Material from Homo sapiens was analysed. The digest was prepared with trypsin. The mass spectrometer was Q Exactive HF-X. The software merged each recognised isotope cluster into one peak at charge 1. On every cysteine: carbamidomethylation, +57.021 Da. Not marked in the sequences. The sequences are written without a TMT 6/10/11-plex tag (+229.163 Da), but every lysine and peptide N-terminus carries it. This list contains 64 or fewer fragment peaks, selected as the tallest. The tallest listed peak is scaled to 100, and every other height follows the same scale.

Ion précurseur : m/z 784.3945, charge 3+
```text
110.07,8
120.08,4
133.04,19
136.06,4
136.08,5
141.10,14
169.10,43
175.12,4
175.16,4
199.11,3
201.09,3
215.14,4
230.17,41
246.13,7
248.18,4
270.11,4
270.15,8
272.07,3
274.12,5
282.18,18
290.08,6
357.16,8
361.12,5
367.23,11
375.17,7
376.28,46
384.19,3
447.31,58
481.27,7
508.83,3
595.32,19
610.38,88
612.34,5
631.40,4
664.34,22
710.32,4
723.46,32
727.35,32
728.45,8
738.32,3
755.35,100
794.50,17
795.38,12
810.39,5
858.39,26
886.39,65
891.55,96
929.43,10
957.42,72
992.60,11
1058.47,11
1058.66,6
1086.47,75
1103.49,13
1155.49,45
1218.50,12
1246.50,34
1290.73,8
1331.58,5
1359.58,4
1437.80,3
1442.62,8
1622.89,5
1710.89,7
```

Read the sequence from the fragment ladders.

The precursor has m/z 784.3945 and charge 3+, which gives a neutral mass of 2350.162 Da.

In the y series, reading runs from the C-terminus and begins at water plus a proton (19.018):
y1 376.28: +357.26 = K(+229.16)
y2 447.31: +71.03 = A
y3 610.38: +163.07 = Y
y4 723.46: +113.08 = L/I
y5 794.50: +71.04 = A
y6 891.55: +97.05 = P
y7 992.60: +101.05 = T
Last y ion to whole peptide (MH+): 1358.57 = unidentified residues

b series, read from the N-terminus, beginning at a proton (1.007):
b1 367.23: +366.22 = H with the terminal +229.16
b2 481.27: +114.04 = N
b3 595.32: +114.05 = N
b4 755.35: +160.03 = C(+57.02)
b5 886.39: +131.04 = M
b6 957.42: +71.03 = A
b7 1086.47: +129.05 = E
b8 1246.50: +160.03 = C(+57.02)
b9 1359.58: +113.08 = L/I

Matched to HNNCMAECLTPAIYAK, 2350.164 Da calc. The ladders do not distinguish L from I.

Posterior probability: 99%
Peak identities:
376.28	y1
447.31	y2
610.38	y3
723.46	y4
794.50	y5
891.55	y6
992.60	y7
367.23	b1
481.27	b2
595.32	b3
755.35	b4
886.39	b5
957.42	b6
1086.47	b7
1246.50	b8
1359.58	b9
738.32	b4-NH3
1442.62	b10-H2O
727.35	a4
858.39	a5
929.43	a6
1058.47	a7
1218.50	a8
1331.58	a9
141.10	int(PA-CO)
169.10	int(PA)
199.11	int(TP)
201.09	int(AE)
215.14	int(LT)
246.13	int(CL-CO)
270.15	int(TPA)
272.07	int(EC-H2O)
274.12	int(CL)
282.18	int(PAI)
290.08	int(EC)
357.16	int(CLT-H2O)
361.12	int(AEC)
375.17	int(CLT)
110.07	Imm-H
133.04	Imm-C(cam)
136.08	Imm-Y
230.17	whole tag